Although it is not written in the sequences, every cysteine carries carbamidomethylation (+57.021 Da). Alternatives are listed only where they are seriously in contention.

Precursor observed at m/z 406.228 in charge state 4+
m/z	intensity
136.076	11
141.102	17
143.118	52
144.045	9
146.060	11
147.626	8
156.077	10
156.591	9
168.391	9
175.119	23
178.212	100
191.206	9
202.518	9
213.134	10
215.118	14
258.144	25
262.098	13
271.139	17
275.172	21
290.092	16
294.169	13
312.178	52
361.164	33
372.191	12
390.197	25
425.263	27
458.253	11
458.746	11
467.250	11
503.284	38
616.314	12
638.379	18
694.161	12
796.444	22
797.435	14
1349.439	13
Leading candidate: GLK(+114.04)YIHSANVLHR (very high)
Modifications: a diglycine remnant of ubiquitin on K3; Backbone bonds with an ion: 6 of 12; Precursor neutral mass: 1620.883 Da
Marked peaks: 175.119 y1, 312.178 y2, 156.591 y2 2+, 425.263 y3, 213.134 y3 2+, 638.379 y5, 796.444 y7, 467.250 y8 2+, 294.169 y2-H2O, 458.253 y8-H2O 2+, 458.746 y8-NH3 2+, 143.118 a2, 372.191 int SANV, 136.076 imm. Y

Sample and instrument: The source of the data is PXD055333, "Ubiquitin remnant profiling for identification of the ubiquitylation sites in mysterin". The analysed material came from Homo sapiens. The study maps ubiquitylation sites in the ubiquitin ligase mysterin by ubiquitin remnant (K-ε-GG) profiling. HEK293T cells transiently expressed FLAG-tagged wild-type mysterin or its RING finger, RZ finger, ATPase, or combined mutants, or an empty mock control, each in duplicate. Sample details: strain: HEK293T; material: cells; extract: K-ε-GG ubiquitin remnant peptide enrichment. Enzymatic digestion was performed using trypsin. Acquisition details: instrument Orbitrap Fusion Lumos, fragmentation HCD.